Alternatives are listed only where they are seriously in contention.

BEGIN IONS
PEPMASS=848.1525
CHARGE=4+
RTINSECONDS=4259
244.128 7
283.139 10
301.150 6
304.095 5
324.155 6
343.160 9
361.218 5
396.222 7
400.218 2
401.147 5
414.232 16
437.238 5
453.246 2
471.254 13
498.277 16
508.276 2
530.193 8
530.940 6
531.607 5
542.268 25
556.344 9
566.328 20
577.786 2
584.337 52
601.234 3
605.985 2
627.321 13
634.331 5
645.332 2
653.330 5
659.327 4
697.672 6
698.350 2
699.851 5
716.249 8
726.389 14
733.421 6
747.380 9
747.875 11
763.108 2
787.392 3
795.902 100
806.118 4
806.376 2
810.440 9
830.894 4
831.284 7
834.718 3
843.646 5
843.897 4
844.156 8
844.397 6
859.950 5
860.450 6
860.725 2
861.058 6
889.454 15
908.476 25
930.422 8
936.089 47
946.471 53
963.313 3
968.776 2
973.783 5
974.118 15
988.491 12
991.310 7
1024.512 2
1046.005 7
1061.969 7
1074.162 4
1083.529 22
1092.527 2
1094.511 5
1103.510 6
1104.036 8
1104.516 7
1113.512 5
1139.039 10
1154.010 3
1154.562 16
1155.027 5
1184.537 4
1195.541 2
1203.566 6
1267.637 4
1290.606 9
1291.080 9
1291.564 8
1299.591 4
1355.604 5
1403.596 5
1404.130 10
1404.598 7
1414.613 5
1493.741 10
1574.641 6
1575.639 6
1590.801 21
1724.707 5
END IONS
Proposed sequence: AVGDKLPEC[Propionamide]EADDGCPKPPEIAHGYVEHSVR, probability 90%
Formula: C145H225N41O49S2
Theoretical neutral mass: 3388.5816 Da
Error: -0.2 ppm
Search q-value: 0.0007
Species: Homo sapiens
Observed mass: 3388.581 Da
Residues the ladder does not order: A1-D4, P7-E8, G14-C15, P19-E20, S29-R31
Peak assignments:
* 361.218 = y3
* 498.277 = y4
* 627.321 = y5
* 726.389 = y6
* 889.454 = y7
* 946.471 = y8
* 1083.529 = y9
* 542.268 = y9^2+
* 1154.562 = y10
* 577.786 = y10^2+
* 1267.637 = y11
* 634.331 = y11^2+
* 1493.741 = y13
* 747.380 = y13^2+
* 1590.801 = y14
* 795.902 = y14^2+
* 530.940 = y14^3+
* 859.950 = y15^2+
* 908.476 = y16^2+
* 605.985 = y16^3+
* 988.491 = y18^2+
* 659.327 = y18^3+
* 1046.005 = y19^2+
* 697.672 = y19^3+
* 1103.510 = y20^2+
* 1139.039 = y21^2+
* 1203.566 = y22^2+
* 860.725 = y23^3+
* 936.089 = y25^3+
* 973.783 = y26^3+
* 343.160 = b4
* 471.254 = b5
* 584.337 = b6
* 810.440 = b8
* 1113.512 = b10
* 1299.591 = b12
* 1414.613 = b13
* 1574.641 = b15
* 1061.969 = b20^2+
* 787.392 = y14-NH3^2+
* 1094.511 = y20-H2O^2+
* 453.246 = b5-H2O
* 566.328 = b6-H2O
* 556.344 = a6
* 843.646 = precursor-H2O^4+
* 843.897 = precursor-NH3^4+
* 244.128 = internal-DK
* 301.150 = internal-GDK
* 304.095 = internal-EC[Propionamide]
* 324.155 = internal-PPE
* 400.218 = internal-VGDK
* 401.147 = internal-PEC[Propionamide]
* 414.232 = internal-GDKL
* 437.238 = internal-PPEI
* 508.276 = internal-PPEIA
* 530.193 = internal-PEC[Propionamide]E
* 645.332 = internal-PPEIAH
* 716.249 = internal-PEC[Propionamide]EAD
* 860.450 = y15^2+ 13C
* 861.058 = y23^3+ 13C
* 974.118 = y26^3+ 13C
* 1575.639 = b15 13C

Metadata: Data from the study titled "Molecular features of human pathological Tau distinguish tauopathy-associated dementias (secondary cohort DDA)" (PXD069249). Origin (species): Homo sapiens. Experimental condition: material: brain tissue, Brodmann area 39; extract: sarkosyl-insoluble fraction; clinical group: progressive supranuclear palsy. Digestion of the proteins employed trypsin. The fragmentation method was HCD, and the measurements were made on Q Exactive HF.